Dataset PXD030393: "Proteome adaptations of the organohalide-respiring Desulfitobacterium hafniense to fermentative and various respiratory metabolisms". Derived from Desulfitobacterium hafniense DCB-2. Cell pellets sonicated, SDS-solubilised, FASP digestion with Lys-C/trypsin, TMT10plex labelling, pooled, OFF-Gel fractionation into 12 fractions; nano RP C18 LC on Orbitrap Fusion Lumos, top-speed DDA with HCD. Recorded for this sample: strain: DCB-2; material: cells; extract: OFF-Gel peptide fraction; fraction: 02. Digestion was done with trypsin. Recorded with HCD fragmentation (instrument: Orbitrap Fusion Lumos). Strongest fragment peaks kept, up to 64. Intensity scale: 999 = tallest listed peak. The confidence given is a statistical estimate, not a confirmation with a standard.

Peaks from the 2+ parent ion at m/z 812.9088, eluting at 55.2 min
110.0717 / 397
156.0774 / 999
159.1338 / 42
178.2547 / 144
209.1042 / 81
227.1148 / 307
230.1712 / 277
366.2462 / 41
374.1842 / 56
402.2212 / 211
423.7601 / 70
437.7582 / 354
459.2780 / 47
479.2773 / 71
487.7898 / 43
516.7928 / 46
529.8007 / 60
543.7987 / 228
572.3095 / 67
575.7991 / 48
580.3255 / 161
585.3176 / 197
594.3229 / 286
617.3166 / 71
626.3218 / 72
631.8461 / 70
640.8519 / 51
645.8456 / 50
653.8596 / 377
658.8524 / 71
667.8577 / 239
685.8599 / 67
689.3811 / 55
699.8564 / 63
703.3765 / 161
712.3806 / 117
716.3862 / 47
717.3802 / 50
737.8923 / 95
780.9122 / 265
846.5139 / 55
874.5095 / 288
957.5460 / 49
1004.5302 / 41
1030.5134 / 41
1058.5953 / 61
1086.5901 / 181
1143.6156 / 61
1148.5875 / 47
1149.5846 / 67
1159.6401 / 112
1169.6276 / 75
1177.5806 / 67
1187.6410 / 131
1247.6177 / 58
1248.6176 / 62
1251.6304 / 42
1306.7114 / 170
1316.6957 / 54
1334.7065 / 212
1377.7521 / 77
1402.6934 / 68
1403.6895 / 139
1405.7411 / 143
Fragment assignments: 156.0774 (y1) | 227.1148 (y2) | 374.1842 (y3) | 402.2212 (b2) | 874.5095 (b4) | 575.7991 (b6++) | 1251.6304 (b7) | 626.3218 (b7++) | 699.8564 (b8++) | 209.1042 (y2-H2O) | 957.5460 (b5-CH4SO) | 1086.5901 (b6-CH4SO) | 1187.6410 (b7-CH4SO) | 617.3166 (b7-H2O++) | 1334.7065 (b8-CH4SO) | 1405.7411 (b9-CH4SO) | 846.5139 (a4) | 780.9122 (precursor-CH4SO++) | 110.0717 (immonium H) | 230.1712 (whole tag)
Possible sequences:
- (tmt)-GDK(tmt)DM(ox)ETFAH: near certain, 99%
Mods: a TMT 6/10/11-plex tag on the N-terminus, a TMT 6/10/11-plex tag on K3 and oxidation on M5
Elemental formula: C64[13C]8H111N15[15N]2O23S
Theoretical neutral mass: 1623.7969 Da
Cleavages seen: 6 of 9
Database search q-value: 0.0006
Protein: Tryptophan synthase beta chain (trpB, B8FVH6)
Protein's organism: Desulfitobacterium hafniense
Peptide ends: one end was not made by the enzyme
Stretches of unproven order: G1-D2, K3-D4, M5-E6